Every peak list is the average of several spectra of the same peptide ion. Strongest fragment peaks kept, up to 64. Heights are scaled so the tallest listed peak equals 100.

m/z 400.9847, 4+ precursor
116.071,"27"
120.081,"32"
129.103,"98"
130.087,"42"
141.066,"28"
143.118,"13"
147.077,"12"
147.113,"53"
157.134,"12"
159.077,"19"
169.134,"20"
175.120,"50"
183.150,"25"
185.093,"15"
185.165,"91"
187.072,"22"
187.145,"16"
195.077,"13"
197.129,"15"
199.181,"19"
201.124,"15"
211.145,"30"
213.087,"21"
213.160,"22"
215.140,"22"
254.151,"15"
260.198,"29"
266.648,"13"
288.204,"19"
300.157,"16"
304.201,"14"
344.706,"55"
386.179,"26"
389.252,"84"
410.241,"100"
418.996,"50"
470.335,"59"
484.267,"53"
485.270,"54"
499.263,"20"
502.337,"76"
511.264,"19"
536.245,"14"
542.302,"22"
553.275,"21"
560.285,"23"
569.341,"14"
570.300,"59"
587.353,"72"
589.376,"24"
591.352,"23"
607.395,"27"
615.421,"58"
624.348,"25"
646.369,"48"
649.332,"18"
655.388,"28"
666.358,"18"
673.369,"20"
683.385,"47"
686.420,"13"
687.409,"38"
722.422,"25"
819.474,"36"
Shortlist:
* NDRLAIVPDHPLLK, probability 0.99
Formula: C72H121N21O20
Protein: Exoribonuclease 2 (rnb, P30850)
Location: 94-107
Protein's organism: Escherichia coli
Annotation: y1 at 147.113, y2 at 260.198, y3++ at 187.145, y4 at 470.335, y5 at 607.395, y5++ at 304.201, y6 at 722.422, y7 at 819.474, y7++ at 410.241, b3 at 386.179, b4 at 499.263, b5 at 570.300, b6 at 683.385, y1-H2O at 129.103, y1-NH3 at 130.087, b5-NH3 at 553.275, b6-NH3 at 666.358, a5 at 542.302, a6 at 655.388, int(PDHPL) at 560.285, int(PDHPLL) at 673.369

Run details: The biological material was derived from Escherichia coli. The experiment used HCD for fragmentation.